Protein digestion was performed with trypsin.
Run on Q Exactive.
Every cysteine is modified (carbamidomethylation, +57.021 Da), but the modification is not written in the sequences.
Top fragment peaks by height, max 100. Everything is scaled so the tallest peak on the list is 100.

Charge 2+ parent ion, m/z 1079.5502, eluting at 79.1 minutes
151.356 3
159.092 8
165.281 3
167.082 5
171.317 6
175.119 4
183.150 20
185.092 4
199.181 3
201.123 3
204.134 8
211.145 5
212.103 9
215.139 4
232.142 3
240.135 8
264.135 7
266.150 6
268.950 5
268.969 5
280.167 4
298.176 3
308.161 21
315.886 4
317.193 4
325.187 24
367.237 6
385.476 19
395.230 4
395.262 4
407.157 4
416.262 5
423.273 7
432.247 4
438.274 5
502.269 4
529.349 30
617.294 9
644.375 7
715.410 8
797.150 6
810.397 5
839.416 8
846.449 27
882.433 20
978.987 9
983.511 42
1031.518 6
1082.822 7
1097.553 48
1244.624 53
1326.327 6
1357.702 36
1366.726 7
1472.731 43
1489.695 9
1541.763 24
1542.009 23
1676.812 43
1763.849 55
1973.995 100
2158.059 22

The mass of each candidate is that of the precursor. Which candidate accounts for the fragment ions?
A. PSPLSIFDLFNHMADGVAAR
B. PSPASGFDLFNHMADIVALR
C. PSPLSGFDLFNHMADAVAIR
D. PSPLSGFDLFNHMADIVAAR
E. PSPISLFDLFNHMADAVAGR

Option: D; peptide: PSPLSGFDLFNHMADIVAAR.

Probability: 0.90
Assigned peaks: 1973.995 [y18]; 1763.849 [y16]; 1244.624 [y11]; 1097.553 [y10]; 1472.731 [y13]; 1676.812 [y15]; 983.511 [y9]; 1357.702 [y12]; 529.349 [y5]; 846.449 [y8]; 882.433 [y16++]; 183.150 [internal-PL-CO]; 978.987 [y18-NH3++]; 617.294 [internal-PLSGFD]; 715.410 [y7]; 264.135 [b3-H2O]; 644.375 [y6]; 367.237 [a4]; 416.262 [y4]; 167.082 [b2-H2O]; 810.397 [y14++]; 211.145 [internal-PL]; 502.269 [internal-PLSGF]; 185.092 [b2]; 407.157 [internal-SGFD]; 280.167 [internal-SPL-H2O]; 175.119 [y1]; 395.230 [b4]; 317.193 [y3]; 298.176 [internal-SPL]; 201.123 [internal-LS]